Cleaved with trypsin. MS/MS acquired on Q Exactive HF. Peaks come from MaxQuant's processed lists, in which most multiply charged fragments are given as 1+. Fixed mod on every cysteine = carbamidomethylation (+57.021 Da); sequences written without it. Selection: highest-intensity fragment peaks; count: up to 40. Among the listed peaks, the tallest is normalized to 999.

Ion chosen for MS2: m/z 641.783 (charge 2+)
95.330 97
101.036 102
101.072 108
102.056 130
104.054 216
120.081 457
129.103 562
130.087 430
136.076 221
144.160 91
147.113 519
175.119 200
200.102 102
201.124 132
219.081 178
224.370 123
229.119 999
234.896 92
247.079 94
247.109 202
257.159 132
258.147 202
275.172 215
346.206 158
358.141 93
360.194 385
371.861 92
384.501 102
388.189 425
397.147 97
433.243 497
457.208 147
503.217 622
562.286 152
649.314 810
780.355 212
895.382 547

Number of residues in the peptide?
Peptide length = 11 residues.

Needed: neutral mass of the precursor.
It is 1281.551 Da, since (m/z − 1.00728) × 2 gives that value.

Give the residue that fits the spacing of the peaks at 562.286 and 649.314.
The gap is 87.028, which matches serine (S), residue mass 87.032.

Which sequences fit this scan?
[-17.0265]-QYIDMSESAQK
Match probability: 0.99
Could also be: none close

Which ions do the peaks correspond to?
229.119 = int(ID); 649.314 = y6; 503.217 = b4; 129.103 = y1-H2O; 895.382 = y8; 147.113 = y1; 433.243 = y4; 130.087 = y1-NH3; 388.189 = b3; 360.194 = a3; 136.076 = imm(Y); 104.054 = imm(M); 275.172 = y2; 780.355 = y7; 247.109 = a2; 258.147 = y2-NH3; 219.081 = int(MS); 346.206 = y3; 562.286 = y5; 201.124 = int(ID-CO); 102.056 = imm(E); 101.072 = imm(Q); 200.102 = int(AQ)

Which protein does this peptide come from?
Probable endonuclease LCL3 (SMACR_05033, A0A8S9A2R0), residues 460 to 470.

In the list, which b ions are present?
b3 and b4.